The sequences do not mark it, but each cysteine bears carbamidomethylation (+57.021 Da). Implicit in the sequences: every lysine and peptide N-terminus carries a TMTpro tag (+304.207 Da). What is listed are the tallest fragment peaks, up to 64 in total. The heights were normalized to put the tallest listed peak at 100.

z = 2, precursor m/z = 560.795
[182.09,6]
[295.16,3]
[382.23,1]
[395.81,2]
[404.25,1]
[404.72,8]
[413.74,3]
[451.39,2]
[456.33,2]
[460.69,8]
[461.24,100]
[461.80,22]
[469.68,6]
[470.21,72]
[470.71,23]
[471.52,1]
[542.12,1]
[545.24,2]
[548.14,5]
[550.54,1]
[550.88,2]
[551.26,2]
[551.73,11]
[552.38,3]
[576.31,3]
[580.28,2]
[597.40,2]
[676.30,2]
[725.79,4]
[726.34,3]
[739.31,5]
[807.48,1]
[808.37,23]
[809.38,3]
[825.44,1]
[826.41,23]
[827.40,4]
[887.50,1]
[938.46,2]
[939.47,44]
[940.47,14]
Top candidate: VGDYSLY
Confidence: near certain
Runners-up: n/a
Formula: C46[13C]7H78N8[15N]2O16
Theoretical neutral mass: 1119.5773 Da
Bond coverage: 6 of 6
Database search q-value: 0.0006
Protein's organism: Macaca mulatta
Measured neutral mass: 1119.575 Da
Specificity: one end was not made by the enzyme
Order not shown by the fragments: none
Annotation:
182.09 → y1
295.16 → y2
404.25 → b1
461.24 → b2
576.31 → b3
739.31 → b4
826.41 → b5
939.47 → b6
808.37 → b5-H2O
551.73 → prec-H2O^2+
809.38 → b5-H2O isotope
827.40 → b5 isotope
940.47 → b6 isotope

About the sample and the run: Source species: Macaca mulatta. Sample details: run type: fraction series; material: seminal fluid; mixed conditions: pre-THC, moderate THC, heavy THC and post-discontinuation samples plus pooled reference. The proteins underwent trypsin digestion. The instrument used was Orbitrap Fusion. Fragment masses are of low resolution, good to about 0.5 m/z.